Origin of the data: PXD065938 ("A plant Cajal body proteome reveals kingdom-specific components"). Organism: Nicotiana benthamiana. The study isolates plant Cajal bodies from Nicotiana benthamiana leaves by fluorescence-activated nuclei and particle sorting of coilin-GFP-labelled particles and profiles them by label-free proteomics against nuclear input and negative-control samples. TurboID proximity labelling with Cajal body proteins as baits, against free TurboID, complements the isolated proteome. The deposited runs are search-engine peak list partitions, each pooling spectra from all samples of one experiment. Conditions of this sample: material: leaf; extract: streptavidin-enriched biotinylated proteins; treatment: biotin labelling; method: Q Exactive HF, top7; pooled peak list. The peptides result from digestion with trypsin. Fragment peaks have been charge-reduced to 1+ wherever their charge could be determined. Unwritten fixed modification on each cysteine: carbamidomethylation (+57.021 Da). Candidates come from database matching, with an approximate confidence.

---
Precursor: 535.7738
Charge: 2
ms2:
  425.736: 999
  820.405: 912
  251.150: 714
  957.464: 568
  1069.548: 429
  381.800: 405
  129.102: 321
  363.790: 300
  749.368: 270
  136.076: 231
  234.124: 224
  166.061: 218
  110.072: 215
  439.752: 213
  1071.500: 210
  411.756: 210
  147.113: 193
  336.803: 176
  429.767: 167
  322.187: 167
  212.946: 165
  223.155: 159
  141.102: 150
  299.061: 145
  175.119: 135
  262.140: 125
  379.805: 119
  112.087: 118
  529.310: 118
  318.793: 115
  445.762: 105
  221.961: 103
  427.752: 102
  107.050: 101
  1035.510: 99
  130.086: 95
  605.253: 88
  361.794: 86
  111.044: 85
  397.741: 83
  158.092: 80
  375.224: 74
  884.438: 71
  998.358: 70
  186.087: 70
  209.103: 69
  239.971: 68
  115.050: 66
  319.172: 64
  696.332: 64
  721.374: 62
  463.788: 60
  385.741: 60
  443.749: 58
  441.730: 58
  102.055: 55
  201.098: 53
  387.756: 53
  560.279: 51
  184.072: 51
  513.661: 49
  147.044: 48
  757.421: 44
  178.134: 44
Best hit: LHASDTAIDK
Assignment confidence: 0.65
Alternative assignments: none in contention
Precursor neutral mass: 1069.533 Da
Peak identities: [(110.07, "imm(H)"), (129.10, "y1-H2O"), (130.09, "y1-NH3"), (147.11, "y1"), (223.16, "a2"), (251.15, "b2"), (262.14, "y2"), (322.19, "b3"), (375.22, "y3"), (696.33, "b7"), (749.37, "y7"), (820.41, "y8"), (957.46, "y9")]